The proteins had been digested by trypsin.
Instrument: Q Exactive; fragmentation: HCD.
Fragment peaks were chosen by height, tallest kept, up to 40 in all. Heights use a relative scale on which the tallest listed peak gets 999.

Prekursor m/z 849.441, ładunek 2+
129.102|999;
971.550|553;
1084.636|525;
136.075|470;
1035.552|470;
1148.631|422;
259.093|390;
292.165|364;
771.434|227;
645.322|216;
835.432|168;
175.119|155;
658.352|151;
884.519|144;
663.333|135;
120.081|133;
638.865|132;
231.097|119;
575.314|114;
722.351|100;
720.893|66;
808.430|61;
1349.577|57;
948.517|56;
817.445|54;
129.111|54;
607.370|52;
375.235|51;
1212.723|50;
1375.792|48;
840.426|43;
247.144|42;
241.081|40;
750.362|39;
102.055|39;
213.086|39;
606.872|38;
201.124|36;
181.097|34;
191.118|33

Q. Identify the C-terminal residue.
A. Arginine, R.

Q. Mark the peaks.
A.
  971.55 y9-CH4SO+
  1084.64 y10-CH4SO+
  136.08 imm Y
  1035.55 y9+
  1148.63 y10+
  259.09 b2+
  292.17 internal YK
  771.43 y7-CH4SO+
  645.32 b5-H2O+
  835.43 y7+
  175.12 y1+
  658.35 y6-CH4SO+
  884.52 y8-CH4SO+
  663.33 b5+
  638.87 y11++
  231.10 a2+
  575.31 y5+
  722.35 y6+
  948.52 y8+
  817.45 precursor-CH4SO++
  607.37 y11-CH4SO++ 13C
  375.24 y3+
  1212.72 y11-CH4SO+
  1375.79 y12-CH4SO+
  840.43 precursor-H2O++
  241.08 b2-H2O+
  750.36 b6+
  102.06 a1+
  606.87 y11-CH4SO++
  201.12 internal LS

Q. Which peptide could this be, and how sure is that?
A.
1. EEYKLSLLM[Oxidation]AESLR (0.99)

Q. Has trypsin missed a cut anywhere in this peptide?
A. 1 missed: after K4.

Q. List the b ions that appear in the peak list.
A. b2, b5 and b6.

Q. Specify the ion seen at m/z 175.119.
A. m/z 175.119 represents y1+, namely the last residue (R), charge 1+.

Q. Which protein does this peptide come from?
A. Extracellular serine/threonine protein kinase FAM20C (FAM20C, Q8IXL6), residues 517 to 530.